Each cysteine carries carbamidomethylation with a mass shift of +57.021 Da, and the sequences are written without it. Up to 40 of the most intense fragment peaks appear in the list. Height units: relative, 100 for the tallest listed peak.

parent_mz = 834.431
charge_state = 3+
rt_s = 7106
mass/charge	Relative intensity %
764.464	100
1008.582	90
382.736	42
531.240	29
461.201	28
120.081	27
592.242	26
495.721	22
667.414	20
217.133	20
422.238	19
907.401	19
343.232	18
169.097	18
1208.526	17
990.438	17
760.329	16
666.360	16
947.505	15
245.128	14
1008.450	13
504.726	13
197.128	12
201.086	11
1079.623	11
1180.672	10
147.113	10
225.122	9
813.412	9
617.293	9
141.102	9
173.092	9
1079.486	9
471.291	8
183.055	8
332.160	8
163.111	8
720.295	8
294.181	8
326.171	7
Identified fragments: 147.113 y1 +K; 343.232 y3 +PV; 471.291 y5 +GA; 667.414 y7 +PV; 764.464 y8 +P; 382.736 y8^2; 1008.582 y10 +PF; 1079.623 y11 +A; 1180.672 y12 +T; 169.097 b2 +PA; 332.160 b3 +Y; 461.201 b4 +E; 592.242 b5 +M; 760.329 b7 +PA; 907.401 b8 +F; 1008.450 b9 +T; 1079.486 b10 +A; 1208.526 b11 +E; 990.438 b9-H2O; 141.102 a2; 173.092 internal TA; 197.128 internal PV; 201.086 internal AE; 217.133 internal PF-CO; 245.128 internal PF; 294.181 internal PPV; 422.238 internal PPVGA; 617.293 internal PAFTAE; 120.081 imm(F)
Plausible peptides:
* PAYEMPAFTAELTAPFPPVGAPVK: firm
Mods: none | Molecular formula: C119H177N25O32S | Calculated monoisotopic mass: 2500.2712 Da | Cleavages seen: 17 of 23 | Residues the ladder does not order: P1-A2, P6-A7, P15-F16, P18-V19, G20-A21, P22-V23

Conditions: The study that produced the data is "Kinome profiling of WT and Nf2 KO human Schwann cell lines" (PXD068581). Material from Homo sapiens was analysed. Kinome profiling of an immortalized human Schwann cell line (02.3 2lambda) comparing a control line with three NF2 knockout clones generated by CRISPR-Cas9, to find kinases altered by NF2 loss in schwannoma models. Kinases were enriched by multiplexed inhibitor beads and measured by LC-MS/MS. The sample: strain: hTERT ipn02.3 2lambda Schwann cell line; material: cultured Schwann cells; genotype: NF2 knockout; clone: NF2 knockout clone 3; medium: DMEM with 10% fetal bovine serum; extract: multiplexed kinase inhibitor bead (MIB) enrichment. Proteins were proteolysed with trypsin. The instrument was Q Exactive HF, and the fragmentation method was HCD.